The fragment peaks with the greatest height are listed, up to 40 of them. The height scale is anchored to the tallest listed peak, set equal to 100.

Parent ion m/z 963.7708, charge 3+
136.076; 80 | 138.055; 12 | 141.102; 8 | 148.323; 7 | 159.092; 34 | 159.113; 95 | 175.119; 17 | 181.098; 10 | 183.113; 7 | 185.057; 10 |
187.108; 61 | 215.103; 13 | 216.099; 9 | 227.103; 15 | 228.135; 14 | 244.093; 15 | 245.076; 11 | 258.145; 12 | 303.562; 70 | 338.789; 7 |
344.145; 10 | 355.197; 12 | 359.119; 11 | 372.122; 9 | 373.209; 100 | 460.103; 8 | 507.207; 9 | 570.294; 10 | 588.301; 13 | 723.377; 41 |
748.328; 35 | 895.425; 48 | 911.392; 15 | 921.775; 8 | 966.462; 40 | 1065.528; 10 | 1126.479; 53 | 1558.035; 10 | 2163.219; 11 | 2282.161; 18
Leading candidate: SVVDENLSWYLDDNINTYC[+57.0215]SQPEK
Est. probability: 90%
Precursor mass error: +3.3 ppm | Bond coverage: 6 of 23 | Protein: Ceruloplasmin (CP, F6PQ46) | Position in protein: 221-244 | Species: Equus caballus | Neutral mass: 2888.291 Da | Specificity: one end was not made by the enzyme | Residues whose order the peaks leave open: S1-V2, V3-I15, N16-T17, S20-Q21, P22-K24
Peak identities: 136.076 imm Y, 159.092 imm W, 159.113 a2, 187.108 b2, 215.103 internal-VD, 216.099 internal-NT, 227.103 internal-PE, 228.135 internal-NL, 244.093 internal-EN, 245.076 internal-DE, 258.145 y2-H2O, 344.145 internal-VDE, 355.197 y3-H2O, 359.119 internal-DEN, 373.209 y3, 507.207 internal-YLDD, 570.294 y5-H2O, 588.301 y5, 748.328 y6, 911.392 y7, 1126.479 y9

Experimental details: organism=Equus caballus. Conditions of this sample: material: dentin. For digestion, trypsin was used. Instrument = Q Exactive HF.